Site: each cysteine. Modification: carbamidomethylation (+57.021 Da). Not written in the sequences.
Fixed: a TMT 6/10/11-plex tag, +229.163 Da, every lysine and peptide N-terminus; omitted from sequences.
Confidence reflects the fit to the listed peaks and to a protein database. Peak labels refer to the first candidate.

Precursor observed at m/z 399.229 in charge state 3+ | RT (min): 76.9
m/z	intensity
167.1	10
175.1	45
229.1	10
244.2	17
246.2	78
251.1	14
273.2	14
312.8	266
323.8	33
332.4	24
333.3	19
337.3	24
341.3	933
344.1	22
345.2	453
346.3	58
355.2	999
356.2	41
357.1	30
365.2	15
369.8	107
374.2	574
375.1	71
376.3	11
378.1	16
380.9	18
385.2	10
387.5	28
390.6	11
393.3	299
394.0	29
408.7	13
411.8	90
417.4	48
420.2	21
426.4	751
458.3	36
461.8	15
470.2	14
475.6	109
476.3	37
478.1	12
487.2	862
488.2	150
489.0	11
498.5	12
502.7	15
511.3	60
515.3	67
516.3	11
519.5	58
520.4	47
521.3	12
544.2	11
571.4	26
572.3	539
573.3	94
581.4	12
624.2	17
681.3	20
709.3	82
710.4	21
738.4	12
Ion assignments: 175.1 [y1 +R], 246.2 [y2 +A], 374.2 [y3 +Q], 487.2 [y4 +L], 312.8 [y5 2+ +H], 681.3 [y6 +G], 341.3 [y6 2+], 369.8 [y7 2+ +G], 426.4 [y8 2+ +L], 345.2 [b1 +D], 458.3 [b2 +L], 515.3 [b3 +G], 572.3 [b4 +G], 709.3 [b5 +H], 355.2 [b5 2+], 411.8 [b6 2+ +L], 475.6 [b7 2+ +Q], 511.3 [b8 2+ +A], 393.3 [precursor-H2O 3+], 375.1 [y3 isotope], 488.2 [y4 isotope], 516.3 [b3 isotope], 573.3 [b4 isotope], 710.4 [b5 isotope]
Top hit: DLGGHLQAR (0.99)
Explained intensity: 89% | Cleavages seen: 8 of 8 | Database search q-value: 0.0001 | Termini: one end was not made by the enzyme | Order not shown by the fragments: none

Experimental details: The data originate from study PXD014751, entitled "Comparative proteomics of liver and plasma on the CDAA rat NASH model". The sample was sourced from Rattus norvegicus. The sample: strain: Han Wistar (RjHan:WI); time: 12 weeks on diet; diet: CDAA and CSAA animals mixed in one TMT plex. Proteins were cut into peptides with trypsin. Acquired on Orbitrap Fusion Lumos with CID. MS2 resolution: low (0.5 m/z tolerance).